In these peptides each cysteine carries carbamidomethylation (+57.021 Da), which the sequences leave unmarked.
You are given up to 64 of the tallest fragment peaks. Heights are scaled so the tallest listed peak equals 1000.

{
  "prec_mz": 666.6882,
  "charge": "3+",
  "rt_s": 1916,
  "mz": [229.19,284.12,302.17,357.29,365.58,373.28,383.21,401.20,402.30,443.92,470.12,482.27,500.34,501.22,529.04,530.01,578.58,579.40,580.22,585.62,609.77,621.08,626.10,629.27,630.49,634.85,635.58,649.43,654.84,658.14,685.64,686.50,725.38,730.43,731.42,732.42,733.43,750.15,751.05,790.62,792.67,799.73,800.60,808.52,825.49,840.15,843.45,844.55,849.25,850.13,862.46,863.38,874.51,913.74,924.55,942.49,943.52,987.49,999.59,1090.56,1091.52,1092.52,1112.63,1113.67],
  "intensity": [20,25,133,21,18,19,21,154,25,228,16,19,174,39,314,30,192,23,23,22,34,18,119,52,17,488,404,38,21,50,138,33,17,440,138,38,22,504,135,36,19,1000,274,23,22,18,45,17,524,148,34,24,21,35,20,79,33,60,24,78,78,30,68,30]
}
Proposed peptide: DGEVVETLVGLRPESELR
Match confidence: 0.99
Modifications: none
Elemental formula: C85H144N24O31
Precursor error: -0.1 ppm
Explained intensity: 70%
Backbone bonds with an ion: 9 of 17
Protein match: Thioredoxin (trxA, A0AAC9QRG8)
Species: Eubacterium limosum
Ions assigned: {"y6": 730.43, "y7^2+": 443.92, "y9^2+": 529.04, "y10^2+": 578.58, "y12^2+": 685.64, "y13^2+": 750.15, "y14^2+": 799.73, "y15^2+": 849.25, "y16^2+": 913.74, "b3": 302.17, "b4": 401.20, "b6": 629.27, "b8": 843.45, "b9": 942.49, "b11": 1112.63, "b3-H2O": 284.12, "b4-H2O": 383.21, "b8-H2O": 825.49, "b9-H2O": 924.55, "b12-H2O^2+ or y11-H2O^2+": 626.10, "b12^2+ or y11^2+": 634.85, "b4 iso1": 402.30, "y6 iso1": 731.42, "b8 iso1": 844.55, "b9 iso1": 943.52, "b11 iso1": 1113.67}

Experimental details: The sample was obtained from Eubacterium limosum. Conditions of this sample: strain: ATCC 8486; material: cells; medium: defined medium with 50 mM proline betaine; treatment: growth substrate proline betaine. The protease used was trypsin. The peptides were measured on Orbitrap Fusion. Fragment tolerance: 0.5 m/z.